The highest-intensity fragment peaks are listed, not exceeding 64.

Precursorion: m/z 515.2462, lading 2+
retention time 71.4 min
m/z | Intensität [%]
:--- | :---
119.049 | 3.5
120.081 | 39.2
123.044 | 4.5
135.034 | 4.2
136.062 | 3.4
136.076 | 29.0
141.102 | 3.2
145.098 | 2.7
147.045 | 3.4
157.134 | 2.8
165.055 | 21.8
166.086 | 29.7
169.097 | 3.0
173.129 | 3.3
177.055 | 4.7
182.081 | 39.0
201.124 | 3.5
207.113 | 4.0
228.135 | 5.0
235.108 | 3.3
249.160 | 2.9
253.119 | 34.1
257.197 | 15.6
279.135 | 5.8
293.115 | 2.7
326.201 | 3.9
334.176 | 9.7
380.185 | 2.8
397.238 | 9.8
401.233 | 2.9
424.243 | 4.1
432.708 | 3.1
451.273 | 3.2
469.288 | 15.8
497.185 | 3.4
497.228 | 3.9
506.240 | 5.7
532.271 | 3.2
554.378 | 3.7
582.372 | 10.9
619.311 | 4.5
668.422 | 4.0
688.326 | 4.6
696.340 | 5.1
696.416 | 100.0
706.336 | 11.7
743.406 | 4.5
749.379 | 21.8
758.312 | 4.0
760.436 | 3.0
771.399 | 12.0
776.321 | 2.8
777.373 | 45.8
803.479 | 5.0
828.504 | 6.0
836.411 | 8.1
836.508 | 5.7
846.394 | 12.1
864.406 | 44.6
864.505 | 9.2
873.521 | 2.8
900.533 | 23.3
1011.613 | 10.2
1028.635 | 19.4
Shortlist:
1) RPFMSSASF (99%)
Molecular formula: C46H68N12O13S; Calculated monoisotopic mass: 1028.4750 Da; Bond coverage: 5 of 8; Neutral mass: 1028.478 Da
Peak labels: 166.086 = y1, 253.119 = y2, 401.233 = b3, 532.271 = b4, 706.336 = b6, 777.373 = b7, 864.406 = b8, 432.708 = b8++, 235.108 = y2-H2O, 758.312 = y7-H2O, 688.326 = b6-H2O, 380.185 = b7-H2O++, 846.394 = b8-H2O, 749.379 = a7, 836.411 = a8, 506.240 = p-H2O++, 120.081 = immonium F
Probably mixed in: RAIQINPAF (2+), giving 334.176 = y3, 469.288 = b4, 582.372 = b5, 696.416 = b6, 864.505 = b8

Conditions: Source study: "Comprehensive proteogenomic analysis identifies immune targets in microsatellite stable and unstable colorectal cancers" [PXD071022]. Source organism: Homo sapiens. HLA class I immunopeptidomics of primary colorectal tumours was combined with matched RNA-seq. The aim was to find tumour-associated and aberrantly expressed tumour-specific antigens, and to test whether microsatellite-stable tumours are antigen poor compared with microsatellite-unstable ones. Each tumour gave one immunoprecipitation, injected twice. Digestion protocol: none (no protease). Instrument = Orbitrap Ascend.